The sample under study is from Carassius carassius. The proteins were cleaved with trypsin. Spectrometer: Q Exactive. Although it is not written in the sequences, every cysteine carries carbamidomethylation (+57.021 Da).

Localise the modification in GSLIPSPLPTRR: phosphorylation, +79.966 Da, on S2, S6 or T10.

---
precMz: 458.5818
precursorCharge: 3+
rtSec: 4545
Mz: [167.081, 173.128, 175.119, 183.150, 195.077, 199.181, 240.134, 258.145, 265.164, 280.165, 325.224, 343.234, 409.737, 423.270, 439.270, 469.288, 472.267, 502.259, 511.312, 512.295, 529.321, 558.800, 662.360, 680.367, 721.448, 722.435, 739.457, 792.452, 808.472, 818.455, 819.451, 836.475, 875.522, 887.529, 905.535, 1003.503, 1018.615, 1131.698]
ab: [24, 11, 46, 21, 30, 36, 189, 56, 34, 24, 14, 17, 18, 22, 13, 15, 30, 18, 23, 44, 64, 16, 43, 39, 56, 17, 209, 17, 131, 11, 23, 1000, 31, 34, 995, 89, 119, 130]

b3 at 258.145, y8(2+) at 502.259 and y8 at 1003.503 can be explained by S6 but not by S2. The observation of y4(2+) at 265.164, y4 at 529.321 and y6 at 739.457 is consistent with S6 and inconsistent with T10. Assigned site S6: GSLIPS[Phospho]PLPTRR.

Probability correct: 99%
Ions assigned: {"175.119": "y1", "240.134": "b3-H2O", "258.145": "b3", "265.164": "y4(2+)", "502.259": "y8(2+)", "511.312": "y4-H2O", "512.295": "y4-NH3", "529.321": "y4", "558.800": "y9(2+)", "721.448": "y6-H2O", "722.435": "y6-NH3", "739.457": "y6", "808.472": "y7-H3PO4", "905.535": "y8-H3PO4", "1003.503": "y8", "1018.615": "y9-H3PO4", "1131.698": "y10-H3PO4"}